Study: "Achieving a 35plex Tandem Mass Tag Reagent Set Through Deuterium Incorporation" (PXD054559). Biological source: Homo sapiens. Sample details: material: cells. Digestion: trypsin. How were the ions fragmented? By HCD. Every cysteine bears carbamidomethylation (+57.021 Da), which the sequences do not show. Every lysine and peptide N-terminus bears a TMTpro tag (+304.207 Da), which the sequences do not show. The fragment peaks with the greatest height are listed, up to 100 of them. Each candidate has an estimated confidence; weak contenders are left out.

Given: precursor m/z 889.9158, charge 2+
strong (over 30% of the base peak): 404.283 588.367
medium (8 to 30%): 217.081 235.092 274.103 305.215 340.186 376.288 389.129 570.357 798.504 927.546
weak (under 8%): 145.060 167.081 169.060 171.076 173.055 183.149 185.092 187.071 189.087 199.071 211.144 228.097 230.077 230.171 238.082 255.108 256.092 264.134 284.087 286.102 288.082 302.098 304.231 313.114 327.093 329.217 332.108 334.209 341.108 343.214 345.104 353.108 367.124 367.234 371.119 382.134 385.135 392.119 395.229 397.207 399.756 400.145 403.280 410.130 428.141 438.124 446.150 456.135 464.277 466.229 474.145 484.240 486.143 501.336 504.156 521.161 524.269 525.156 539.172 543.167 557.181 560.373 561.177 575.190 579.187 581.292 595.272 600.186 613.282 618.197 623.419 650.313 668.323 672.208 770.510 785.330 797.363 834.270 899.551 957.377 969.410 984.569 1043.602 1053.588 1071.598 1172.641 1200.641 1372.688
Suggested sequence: VPSPLEGSEGDGDTD, high, 99%
PTMs: only the fixed ones | Elemental formula: C67[13C]7H116N16[15N]2O32 | Calculated mass: 1777.8179 Da | Explained intensity: 76% | Bonds covered: 10 of 14 | Species: Homo sapiens
What each peak is:
235.092	y2
579.187	y6
404.283	b1
501.336	b2
588.367	b3
798.504	b5
927.546	b6
984.569	b7
1071.598	b8
1200.641	b9
1372.688	b11
217.081	y2-H2O
332.108	y3-H2O
389.129	y4-H2O
504.156	y5-H2O
561.177	y6-H2O
834.270	y9-H2O
570.357	b3-H2O
1053.588	b8-H2O
376.288	a1
560.373	a3
770.510	a5
899.551	a6
1043.602	a8
1172.641	a9
145.060	internal-GS
167.081	internal-PS-H2O
169.060	internal-EG-H2O
173.055	internal-GD
183.149	internal-PL-CO
185.092	internal-PS
187.071	internal-EG
211.144	internal-PL
230.077	internal-GDG
256.092	internal-EGS-H2O
274.103	internal-EGS
284.087	internal-EGD-H2O
288.082	internal-DGD
302.098	internal-EGD
340.186	internal-PLE
345.104	internal-GDGD
395.229	internal-PSPL
397.207	internal-PLEG
484.240	internal-PLEGS
524.269	internal-PSPLE
581.292	internal-PSPLEG
613.282	internal-PLEGSE
305.215	tag ion